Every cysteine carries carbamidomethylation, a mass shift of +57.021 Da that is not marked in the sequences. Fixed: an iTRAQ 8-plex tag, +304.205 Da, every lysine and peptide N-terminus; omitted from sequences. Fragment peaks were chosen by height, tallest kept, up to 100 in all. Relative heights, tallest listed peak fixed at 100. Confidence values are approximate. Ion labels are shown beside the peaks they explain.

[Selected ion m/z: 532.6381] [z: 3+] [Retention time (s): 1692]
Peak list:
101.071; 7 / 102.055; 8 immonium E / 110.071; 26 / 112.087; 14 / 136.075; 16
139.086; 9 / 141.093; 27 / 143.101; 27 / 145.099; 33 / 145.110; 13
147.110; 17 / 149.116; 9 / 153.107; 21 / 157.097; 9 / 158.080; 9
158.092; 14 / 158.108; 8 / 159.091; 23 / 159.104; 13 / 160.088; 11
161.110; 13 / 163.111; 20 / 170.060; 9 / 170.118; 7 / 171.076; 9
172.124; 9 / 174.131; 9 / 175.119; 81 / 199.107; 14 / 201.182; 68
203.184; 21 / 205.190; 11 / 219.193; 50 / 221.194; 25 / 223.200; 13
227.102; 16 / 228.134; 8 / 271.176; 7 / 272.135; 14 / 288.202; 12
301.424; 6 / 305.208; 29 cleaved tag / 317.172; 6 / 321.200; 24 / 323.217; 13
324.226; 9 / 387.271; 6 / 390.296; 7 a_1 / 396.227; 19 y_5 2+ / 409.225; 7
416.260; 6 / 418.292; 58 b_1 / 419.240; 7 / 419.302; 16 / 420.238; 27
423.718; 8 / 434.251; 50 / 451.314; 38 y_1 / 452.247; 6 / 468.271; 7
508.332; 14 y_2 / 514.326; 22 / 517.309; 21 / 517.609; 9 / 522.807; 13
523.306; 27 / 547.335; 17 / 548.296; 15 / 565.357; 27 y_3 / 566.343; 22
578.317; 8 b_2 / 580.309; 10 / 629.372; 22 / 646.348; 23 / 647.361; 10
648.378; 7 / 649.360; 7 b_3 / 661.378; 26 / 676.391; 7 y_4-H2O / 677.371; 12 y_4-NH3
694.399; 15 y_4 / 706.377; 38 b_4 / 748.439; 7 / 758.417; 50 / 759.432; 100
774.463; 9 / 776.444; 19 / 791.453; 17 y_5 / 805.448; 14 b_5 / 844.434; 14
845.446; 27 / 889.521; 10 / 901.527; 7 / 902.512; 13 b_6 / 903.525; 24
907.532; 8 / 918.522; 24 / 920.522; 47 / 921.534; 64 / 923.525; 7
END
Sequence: ICAGVPEGGK
Confidence in the match: firm
PTMs: only the fixed ones
Calculated mass: 1594.8962 Da
Precursor mass error: -2.4 ppm
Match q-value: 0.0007
Observed mass: 1594.892 Da

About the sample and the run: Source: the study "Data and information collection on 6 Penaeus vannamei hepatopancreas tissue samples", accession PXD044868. The sample comes from Penaeus vannamei. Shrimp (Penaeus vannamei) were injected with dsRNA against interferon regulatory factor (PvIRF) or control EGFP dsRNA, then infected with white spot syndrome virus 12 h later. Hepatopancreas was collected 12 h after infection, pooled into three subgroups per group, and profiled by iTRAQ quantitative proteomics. Experimental condition: material: hepatopancreas; treatment: white spot syndrome virus infection; time: 12 h post infection. The digest was prepared with trypsin. Instrument: Q Exactive HF.